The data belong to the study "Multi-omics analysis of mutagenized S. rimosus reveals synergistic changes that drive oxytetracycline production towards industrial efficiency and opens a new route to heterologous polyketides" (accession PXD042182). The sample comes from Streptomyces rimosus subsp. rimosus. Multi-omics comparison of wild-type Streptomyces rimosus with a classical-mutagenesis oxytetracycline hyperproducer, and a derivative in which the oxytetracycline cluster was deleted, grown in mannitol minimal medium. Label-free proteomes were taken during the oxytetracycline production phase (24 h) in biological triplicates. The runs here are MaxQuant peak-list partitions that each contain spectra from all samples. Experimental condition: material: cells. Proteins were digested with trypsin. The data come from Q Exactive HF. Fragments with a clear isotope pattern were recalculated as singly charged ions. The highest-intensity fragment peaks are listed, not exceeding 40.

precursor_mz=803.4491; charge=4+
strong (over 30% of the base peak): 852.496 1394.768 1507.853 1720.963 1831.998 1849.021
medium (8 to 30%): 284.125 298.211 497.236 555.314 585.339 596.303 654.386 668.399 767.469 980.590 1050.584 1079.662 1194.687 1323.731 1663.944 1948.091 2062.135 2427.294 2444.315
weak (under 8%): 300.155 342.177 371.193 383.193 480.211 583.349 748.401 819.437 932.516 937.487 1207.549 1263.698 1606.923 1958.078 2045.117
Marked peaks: 585.339 [y5], 852.496 [y8 +PGL], 980.590 [y9 +K], 1079.662 [y10 +V], 1194.687 [y11 +D], 1323.731 [y12 +E], 1394.768 [y13 +A], 1507.853 [y14 +I], 1606.923 [y15 +V], 1663.944 [y16 +G], 1720.963 [y17 +G], 1849.021 [y18 +Q], 1948.091 [y19 +V], 2062.135 [y20 +N], 2444.315 [y24], 298.211 [b3 +LAL], 555.314 [b6 +AGE], 668.399 [b7 +L], 767.469 [b8 +V], 1050.584 [b11 +PDA], 1263.698 [b13 +VN], 1831.998 [y18-NH3], 2045.117 [y20-NH3], 2427.294 [y24-NH3], 284.125 [internal-PDA], 300.155 [internal-GEL], 342.177 [internal-NVQ], 371.193 [internal-LAGE], 383.193 [internal-VPDA], 497.236 [internal-PDAVN], 596.303 [internal-PDAVNV]
ID: LALAGELVPDAVNVQGGVIAEDVKPGLPLAER
Reliability: 99%
Alternatives: nothing close
Modifications: none; Formula: C143H240N38O45; Intensity explained: 92%; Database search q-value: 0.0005; Protein: D-3-phosphoglycerate dehydrogenase (serA1, A0ABY3YXS1); Observed mass: 3209.767 Da